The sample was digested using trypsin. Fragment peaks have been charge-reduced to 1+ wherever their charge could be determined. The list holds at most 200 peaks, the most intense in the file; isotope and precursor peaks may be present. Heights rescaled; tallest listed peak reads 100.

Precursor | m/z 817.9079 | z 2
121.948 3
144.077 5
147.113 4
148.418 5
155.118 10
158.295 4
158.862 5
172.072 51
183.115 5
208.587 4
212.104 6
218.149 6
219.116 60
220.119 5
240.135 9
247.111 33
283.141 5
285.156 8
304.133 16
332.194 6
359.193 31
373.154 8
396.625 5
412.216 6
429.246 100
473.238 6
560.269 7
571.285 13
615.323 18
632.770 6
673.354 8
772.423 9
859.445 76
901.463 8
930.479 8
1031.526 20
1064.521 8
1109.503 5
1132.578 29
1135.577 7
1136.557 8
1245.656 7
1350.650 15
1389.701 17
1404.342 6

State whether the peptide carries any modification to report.
Yes, report carbamylation on the N-terminus.

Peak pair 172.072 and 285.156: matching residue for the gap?
Taking the difference yields 113.084, in agreement with leucine or isoleucine (L/I), residue mass 113.084.

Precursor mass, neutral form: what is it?
Applying (m/z − 1.00728) × 2 yields 1633.801 Da.

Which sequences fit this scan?
(+43.01)-QISQAYEVLSNPDK (very likely)

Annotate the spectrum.
147.113	y1
359.193	y3
473.238	y4
560.269	y5
673.354	y6
772.423	y7
901.463	y8
1064.521	y9
1135.577	y10
1350.650	y12
172.072	b1
285.156	b2
571.285	b5
144.077	a1

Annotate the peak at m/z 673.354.
m/z 673.354: y6, the last 6 residues (LSNPDK), charge 1+.

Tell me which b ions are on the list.
b1, b2 and b5.

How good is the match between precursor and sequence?
By calculation the m/z is 817.9047, which means an error of +4.0 ppm.